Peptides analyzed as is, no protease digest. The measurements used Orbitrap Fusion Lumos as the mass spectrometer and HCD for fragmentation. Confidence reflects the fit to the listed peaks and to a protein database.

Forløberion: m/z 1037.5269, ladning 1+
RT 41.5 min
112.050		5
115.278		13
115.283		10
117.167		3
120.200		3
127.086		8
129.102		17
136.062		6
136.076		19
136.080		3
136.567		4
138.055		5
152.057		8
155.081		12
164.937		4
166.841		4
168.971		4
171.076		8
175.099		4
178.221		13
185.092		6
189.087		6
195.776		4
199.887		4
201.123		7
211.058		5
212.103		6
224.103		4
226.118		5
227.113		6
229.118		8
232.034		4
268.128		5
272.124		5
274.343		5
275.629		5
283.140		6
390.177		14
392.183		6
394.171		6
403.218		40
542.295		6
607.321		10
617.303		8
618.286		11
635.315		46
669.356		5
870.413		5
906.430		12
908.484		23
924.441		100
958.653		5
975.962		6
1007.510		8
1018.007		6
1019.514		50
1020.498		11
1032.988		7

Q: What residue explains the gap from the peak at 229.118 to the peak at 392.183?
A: The spacing comes out at 163.065. That corresponds to tyrosine (Y), residue mass 163.063.

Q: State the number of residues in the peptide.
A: 9 residues.

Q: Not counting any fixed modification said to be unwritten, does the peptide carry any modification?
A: None to report.

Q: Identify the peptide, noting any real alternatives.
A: EVYSRPSSL, confident

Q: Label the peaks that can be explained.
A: y4 403.218, y8 908.484, b2 229.118, b3 392.183, b5 635.315, b8 906.430, y5-NH3 542.295, b5-H2O 617.303, b5-NH3 618.286, a2 201.123, a5 607.321, p-H2O 1019.514, p-NH3 1020.498, PSS internal 272.124, imm. Y 136.076

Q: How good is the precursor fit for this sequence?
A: Calc. m/z 1037.5262, error +0.7 ppm.